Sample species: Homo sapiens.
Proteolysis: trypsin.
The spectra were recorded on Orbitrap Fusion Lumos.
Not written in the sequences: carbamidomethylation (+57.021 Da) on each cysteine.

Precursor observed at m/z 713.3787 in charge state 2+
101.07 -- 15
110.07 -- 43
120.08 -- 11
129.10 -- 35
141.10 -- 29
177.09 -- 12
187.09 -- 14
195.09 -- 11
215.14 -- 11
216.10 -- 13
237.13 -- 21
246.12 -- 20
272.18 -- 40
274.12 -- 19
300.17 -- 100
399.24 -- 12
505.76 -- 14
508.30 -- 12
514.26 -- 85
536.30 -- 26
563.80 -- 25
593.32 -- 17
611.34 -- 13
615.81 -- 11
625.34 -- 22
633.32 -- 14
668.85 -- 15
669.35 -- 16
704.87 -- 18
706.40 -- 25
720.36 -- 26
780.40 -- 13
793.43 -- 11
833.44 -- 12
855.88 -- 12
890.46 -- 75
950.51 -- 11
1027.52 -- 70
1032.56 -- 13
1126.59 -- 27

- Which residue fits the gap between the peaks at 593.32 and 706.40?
  The peaks are 113.08 apart, matching leucine or isoleucine (L/I) with residue mass 113.08.

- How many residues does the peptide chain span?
  It contains 13 residues.

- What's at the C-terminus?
  A, alanine.

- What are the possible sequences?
  LWVHGLSKEQASA
Assignment confidence: 0.99

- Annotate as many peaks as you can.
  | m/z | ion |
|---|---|
| 101.07 | immonium Q |
| 110.07 | immonium H |
| 177.09 | y2 |
| 195.09 | int(HG) |
| 237.13 | int(VH) |
| 272.18 | a2 |
| 300.17 | b2 |
| 399.24 | b3 |
| 505.76 | y10-NH3^2+ |
| 508.30 | a4 |
| 514.26 | y10^2+ |
| 536.30 | b4 |
| 563.80 | y11^2+ |
| 593.32 | b5 |
| 625.34 | b11^2+ |
| 633.32 | y6 |
| 668.85 | b12^2+ |
| 669.35 | b12^2+ 13C |
| 704.87 | prec-NH3^2+ |
| 706.40 | b6 |
| 720.36 | y7 |
| 793.43 | b7 |
| 833.44 | y8 |
| 890.46 | y9 |
| 1027.52 | y10 |
| 1032.56 | b9-H2O |
| 1126.59 | y11 |

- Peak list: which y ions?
  y2, y6, y7, y8, y9, y10 and y11.

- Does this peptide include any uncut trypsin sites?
  Number missed: 1, directly after K8.

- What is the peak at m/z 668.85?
  The signal at m/z 668.85 is annotated b12^2+: the first 12 residues (LWVHGLSKEQAS), charge 2+.